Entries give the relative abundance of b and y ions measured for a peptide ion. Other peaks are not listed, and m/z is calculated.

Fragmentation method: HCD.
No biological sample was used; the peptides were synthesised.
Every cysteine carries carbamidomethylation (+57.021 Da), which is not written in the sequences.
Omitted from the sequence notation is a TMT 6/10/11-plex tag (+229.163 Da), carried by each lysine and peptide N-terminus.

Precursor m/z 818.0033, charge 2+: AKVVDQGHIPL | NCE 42
m/z:229.155 h:30 annotation:y2
m/z:301.207 h:5 annotation:b1
m/z:486.318 h:100 annotation:b5(2+)
m/z:550.347 h:36 annotation:b6(2+)
m/z:578.858 h:72 annotation:b7(2+)
m/z:647.388 h:24 annotation:b8(2+)
m/z:658.465 h:19 annotation:b2
m/z:757.534 h:12 annotation:b3
m/z:856.602 h:8 annotation:b4
m/z:971.629 h:27 annotation:b5
m/z:1099.688 h:12 annotation:b6
m/z:1156.709 h:27 annotation:b7
m/z:1293.768 h:2 annotation:b8

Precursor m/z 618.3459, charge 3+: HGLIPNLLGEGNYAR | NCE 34
m/z:175.119 h:5 annotation:y1
m/z:246.156 h:2 annotation:y2
m/z:269.171 h:4 annotation:b3(2+)
m/z:325.713 h:7 annotation:b4(2+)
m/z:367.229 h:5 annotation:b1
m/z:374.239 h:5 annotation:b5(2+)
m/z:409.219 h:2 annotation:y3
m/z:424.251 h:10 annotation:b2
m/z:431.261 h:40 annotation:b6(2+)
m/z:440.220 h:1 annotation:y8(2+)
m/z:487.803 h:22 annotation:b7(2+)
m/z:523.262 h:2 annotation:y4
m/z:537.335 h:53 annotation:b3
m/z:580.284 h:22 annotation:y5
m/z:602.309 h:6 annotation:y11(2+)
m/z:650.419 h:100 annotation:b4
m/z:709.326 h:9 annotation:y6
m/z:766.348 h:86 annotation:y7
m/z:861.514 h:14 annotation:b6
m/z:879.432 h:31 annotation:y8
m/z:974.598 h:4 annotation:b7
m/z:992.516 h:7 annotation:y9
m/z:1106.559 h:4 annotation:y10
m/z:1203.612 h:6 annotation:y11

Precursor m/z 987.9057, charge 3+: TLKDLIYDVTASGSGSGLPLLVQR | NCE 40
m/z:175.119 h:9 annotation:y1
m/z:303.178 h:3 annotation:y2
m/z:331.218 h:5 annotation:b1
m/z:401.284 h:3 annotation:b3(2+)
m/z:402.246 h:4 annotation:y3
m/z:444.302 h:2 annotation:b2
m/z:458.797 h:68 annotation:b4(2+)
m/z:515.330 h:36 annotation:y4
m/z:571.881 h:25 annotation:b6(2+)
m/z:628.414 h:2 annotation:y5
m/z:653.413 h:10 annotation:b7(2+)
m/z:710.926 h:100 annotation:b8(2+)
m/z:725.467 h:22 annotation:y6
m/z:760.460 h:15 annotation:b9(2+)
m/z:801.560 h:2 annotation:b3
m/z:810.984 h:8 annotation:b10(2+)
m/z:838.551 h:3 annotation:y7
m/z:846.503 h:3 annotation:b11(2+)
m/z:890.019 h:2 annotation:b12(2+)
m/z:895.572 h:7 annotation:y8
m/z:916.587 h:12 annotation:b4
m/z:918.530 h:1 annotation:b13(2+)
m/z:982.604 h:5 annotation:y9
m/z:1029.671 h:7 annotation:b5
m/z:1039.626 h:10 annotation:y10
m/z:1062.583 h:1 annotation:b17(2+)
m/z:1126.658 h:8 annotation:y11
m/z:1142.755 h:5 annotation:b6
m/z:1183.679 h:16 annotation:y12
m/z:1270.711 h:20 annotation:y13
m/z:1305.818 h:2 annotation:b7
m/z:1341.749 h:13 annotation:y14
m/z:1420.845 h:6 annotation:b8
m/z:1442.796 h:11 annotation:y15
m/z:1541.865 h:6 annotation:y16
m/z:1656.891 h:3 annotation:y17
m/z:1819.955 h:2 annotation:y18

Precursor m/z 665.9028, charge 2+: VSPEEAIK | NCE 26
m/z:329.239 h:85 annotation:b1
m/z:376.276 h:44 annotation:y1
m/z:416.271 h:75 annotation:b2
m/z:489.360 h:20 annotation:y2
m/z:501.787 h:18 annotation:y7(2+)
m/z:560.397 h:35 annotation:y3
m/z:642.366 h:15 annotation:b4
m/z:689.440 h:28 annotation:y4
m/z:771.409 h:32 annotation:b5
m/z:842.446 h:7 annotation:b6
m/z:915.535 h:79 annotation:y6
m/z:955.530 h:33 annotation:b7
m/z:1002.567 h:100 annotation:y7